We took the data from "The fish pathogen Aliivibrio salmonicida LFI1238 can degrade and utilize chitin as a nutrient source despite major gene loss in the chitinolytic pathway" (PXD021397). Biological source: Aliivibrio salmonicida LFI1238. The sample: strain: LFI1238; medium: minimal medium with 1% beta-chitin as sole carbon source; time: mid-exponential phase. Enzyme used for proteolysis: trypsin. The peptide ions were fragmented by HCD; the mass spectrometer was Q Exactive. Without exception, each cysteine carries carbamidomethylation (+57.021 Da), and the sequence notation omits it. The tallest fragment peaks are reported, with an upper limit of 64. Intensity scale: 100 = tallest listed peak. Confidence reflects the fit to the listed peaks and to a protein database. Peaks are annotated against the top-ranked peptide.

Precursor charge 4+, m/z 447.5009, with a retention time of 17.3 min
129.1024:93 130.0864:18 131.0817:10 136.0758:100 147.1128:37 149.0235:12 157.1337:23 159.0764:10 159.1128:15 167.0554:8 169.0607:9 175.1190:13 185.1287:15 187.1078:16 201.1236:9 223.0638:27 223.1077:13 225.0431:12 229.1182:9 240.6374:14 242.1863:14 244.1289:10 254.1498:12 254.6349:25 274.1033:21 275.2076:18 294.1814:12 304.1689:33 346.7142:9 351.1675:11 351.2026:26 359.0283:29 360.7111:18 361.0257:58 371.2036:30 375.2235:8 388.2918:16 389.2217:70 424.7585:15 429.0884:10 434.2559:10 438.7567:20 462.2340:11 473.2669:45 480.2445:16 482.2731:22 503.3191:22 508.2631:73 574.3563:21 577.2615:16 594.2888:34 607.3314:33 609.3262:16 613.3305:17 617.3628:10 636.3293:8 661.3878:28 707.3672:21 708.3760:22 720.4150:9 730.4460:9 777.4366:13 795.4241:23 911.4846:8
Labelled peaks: 147.1128 -> y1 +K, 275.2076 -> y2 +K, 388.2918 -> y3 +L, 503.3191 -> y4 +D, 574.3563 -> y5 +A, 661.3878 -> y6 +S, 911.4846 -> y8 +SY, 371.2036 -> b3 +RVD, 508.2631 -> b4 +H, 254.6349 -> b4(2+), 607.3314 -> b5 +V, 304.1689 -> b5(2+), 720.4150 -> b6 +I, 360.7111 -> b6(2+), 777.4366 -> b7 +G, 389.2217 -> b7(2+), 438.7567 -> b8(2+) +V, 482.2731 -> b9(2+) +S, 129.1024 -> y1-H2O, 130.0864 -> y1-NH3, 473.2669 -> b9-H2O(2+), 131.0817 -> int(SA-CO), 159.0764 -> int(SA), 159.1128 -> int(VS-CO), 187.1078 -> int(VS), 201.1236 -> int(DL-CO), 229.1182 -> int(DL), 242.1863 -> int(LK), 244.1289 -> int(GVS), 274.1033 -> int(SAD), 136.0758 -> Imm-Y
Likeliest peptide: RVDHVIGVSYSADLKK (confidence 0.99)
Mods: none; Monoisotopic mass: 1785.9737 Da; Mass error: +0.4 ppm; Share of listed intensity explained: 61%; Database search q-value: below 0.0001; Protein: Small-conductance mechanosensitive channel (mscS, B6EKX8); Residues: 190-205; Observed mass: 1785.974 Da